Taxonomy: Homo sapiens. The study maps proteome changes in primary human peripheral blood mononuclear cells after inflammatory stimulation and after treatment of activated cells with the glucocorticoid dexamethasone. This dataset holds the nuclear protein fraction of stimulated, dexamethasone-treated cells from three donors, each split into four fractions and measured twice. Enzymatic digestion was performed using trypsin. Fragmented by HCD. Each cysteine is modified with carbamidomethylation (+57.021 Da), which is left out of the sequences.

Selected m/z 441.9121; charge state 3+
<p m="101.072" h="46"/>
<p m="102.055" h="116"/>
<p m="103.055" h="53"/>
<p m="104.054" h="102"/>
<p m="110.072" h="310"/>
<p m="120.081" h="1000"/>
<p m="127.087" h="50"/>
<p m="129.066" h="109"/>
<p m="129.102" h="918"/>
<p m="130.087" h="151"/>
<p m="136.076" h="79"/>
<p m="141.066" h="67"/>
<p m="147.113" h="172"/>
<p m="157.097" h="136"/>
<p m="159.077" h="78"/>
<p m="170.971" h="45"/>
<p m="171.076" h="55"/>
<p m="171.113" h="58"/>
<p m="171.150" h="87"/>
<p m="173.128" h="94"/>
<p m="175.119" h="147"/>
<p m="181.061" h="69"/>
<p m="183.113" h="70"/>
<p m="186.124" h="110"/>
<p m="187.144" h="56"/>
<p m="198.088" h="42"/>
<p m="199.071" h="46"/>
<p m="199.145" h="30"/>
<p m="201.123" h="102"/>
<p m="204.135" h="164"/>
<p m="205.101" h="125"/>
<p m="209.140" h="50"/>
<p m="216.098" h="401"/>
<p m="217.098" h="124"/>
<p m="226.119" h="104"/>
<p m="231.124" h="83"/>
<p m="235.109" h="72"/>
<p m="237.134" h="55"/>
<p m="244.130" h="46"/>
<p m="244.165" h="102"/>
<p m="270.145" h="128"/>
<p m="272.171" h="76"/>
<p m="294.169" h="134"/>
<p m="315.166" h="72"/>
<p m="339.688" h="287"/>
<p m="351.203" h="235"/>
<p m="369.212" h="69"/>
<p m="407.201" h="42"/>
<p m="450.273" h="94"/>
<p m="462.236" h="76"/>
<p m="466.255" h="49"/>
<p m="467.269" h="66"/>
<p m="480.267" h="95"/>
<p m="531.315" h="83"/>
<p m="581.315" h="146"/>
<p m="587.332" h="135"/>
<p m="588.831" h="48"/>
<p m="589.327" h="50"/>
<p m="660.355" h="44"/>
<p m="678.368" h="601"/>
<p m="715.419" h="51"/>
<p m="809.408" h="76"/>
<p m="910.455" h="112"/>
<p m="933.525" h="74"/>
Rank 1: FDKAFKHVFGK (prob. 0.99)
PTMs: none
Molecular formula: C65H94N16O14
Calculated monoisotopic mass: 1322.7135 Da
Error: +0.7 ppm
Bond coverage: 9 of 10
Taxon: Homo sapiens
Observed mass: 1322.714 Da
Residues whose order the peaks leave open: F5-K6
Annotation: imm. F (120.081) | y1-H2O (129.102) | imm. H (110.072) | y3 (351.203) | y1 (147.113) | y2 (204.135) | y1-NH3 (130.087) | y5 (587.332) | y5²⁺ (294.169) | y2-H2O (186.124) | y4 (450.273) | y9²⁺ (531.315) | b4 (462.236) | y8 (933.525) | a2 (235.109) | int(DKA) (315.166) | y8²⁺ (467.269) | y10²⁺ (588.831)